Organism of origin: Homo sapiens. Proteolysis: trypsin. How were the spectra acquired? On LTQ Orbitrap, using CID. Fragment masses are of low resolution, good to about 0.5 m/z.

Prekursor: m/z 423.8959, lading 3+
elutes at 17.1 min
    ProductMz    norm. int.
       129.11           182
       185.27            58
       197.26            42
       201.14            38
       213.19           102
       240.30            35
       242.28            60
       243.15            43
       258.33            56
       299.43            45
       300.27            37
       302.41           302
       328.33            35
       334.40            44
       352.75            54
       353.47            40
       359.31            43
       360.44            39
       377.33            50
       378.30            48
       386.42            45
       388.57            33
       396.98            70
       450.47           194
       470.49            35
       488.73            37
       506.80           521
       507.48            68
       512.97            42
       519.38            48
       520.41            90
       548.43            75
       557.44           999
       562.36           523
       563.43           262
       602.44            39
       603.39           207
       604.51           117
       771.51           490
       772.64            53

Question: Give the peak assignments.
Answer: 377.33 = y3 +TEK | 603.39 = y5 +PE | 302.41 = y5++ | 771.51 = y7 +PA | 386.42 = y7++ | 450.47 = y8++ +K | 506.80 = y9++ +I | 557.44 = y10++ +T | 334.40 = b6++ | 562.36 = b10++ | 359.31 = y3-H2O | 240.30 = b2-H2O | 129.11 = a1 or y1-H2O | 772.64 = y7 isotope

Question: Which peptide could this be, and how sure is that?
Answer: [Carbamidomethyl]-VTIKPAPETEK 0.85; other 0.15